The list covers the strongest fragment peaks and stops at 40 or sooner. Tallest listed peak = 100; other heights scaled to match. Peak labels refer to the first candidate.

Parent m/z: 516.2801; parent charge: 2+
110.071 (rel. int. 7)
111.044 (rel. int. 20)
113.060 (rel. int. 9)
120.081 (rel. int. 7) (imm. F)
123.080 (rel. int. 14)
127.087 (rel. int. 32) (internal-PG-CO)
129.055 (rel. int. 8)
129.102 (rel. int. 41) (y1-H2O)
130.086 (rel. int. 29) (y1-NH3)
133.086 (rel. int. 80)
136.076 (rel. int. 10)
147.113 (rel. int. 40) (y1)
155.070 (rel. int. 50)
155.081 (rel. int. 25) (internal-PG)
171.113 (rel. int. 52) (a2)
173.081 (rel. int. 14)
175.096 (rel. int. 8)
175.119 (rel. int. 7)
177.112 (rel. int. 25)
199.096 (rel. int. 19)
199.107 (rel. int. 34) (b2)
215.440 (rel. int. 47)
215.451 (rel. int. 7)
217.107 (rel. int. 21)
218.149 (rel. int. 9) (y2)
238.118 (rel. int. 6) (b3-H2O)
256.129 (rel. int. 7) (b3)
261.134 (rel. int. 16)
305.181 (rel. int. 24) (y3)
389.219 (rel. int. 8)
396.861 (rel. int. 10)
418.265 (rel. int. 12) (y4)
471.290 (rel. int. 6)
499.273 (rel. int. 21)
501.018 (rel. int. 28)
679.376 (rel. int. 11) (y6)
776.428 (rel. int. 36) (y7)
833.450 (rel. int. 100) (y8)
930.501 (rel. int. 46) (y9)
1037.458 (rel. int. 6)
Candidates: {"TPGPNFISAK": "99%"}
Calculated mass: 1030.5447 Da
Error: +0.9 ppm
Protein match: NADH-glutamate synthase small subunit (gltD, P72762)
Measured neutral mass: 1030.546 Da
Order taken from the database: N5-F6

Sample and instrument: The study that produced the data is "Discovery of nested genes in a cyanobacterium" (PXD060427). The biological material was derived from Synechocystis sp. PCC 6803. The study combined ribosome profiling and deep proteomics to identify nested genes in the cyanobacterium Synechocystis sp. PCC 6803. FLAG-tagged proteins, including nested-gene products and their host-gene products, with sfGFP-FLAG as control, were expressed from a rhamnose-inducible plasmid and subjected to anti-FLAG co-immunoprecipitation in triplicate. Experimental condition: strain: PCC 6803 wild type; material: cells; genotype: wild type carrying rhamnose-inducible FLAG-tagged protein plasmid; medium: CD medium, high-density cultivation; time: 24 h after rhamnose induction; extract: anti-FLAG co-immunoprecipitation eluate. Peptides were produced with trypsin as the protease. Mass spectrometer: Q Exactive HF. The peak lists were processed by MaxQuant, which moves fragments of known charge to their 1+ m/z.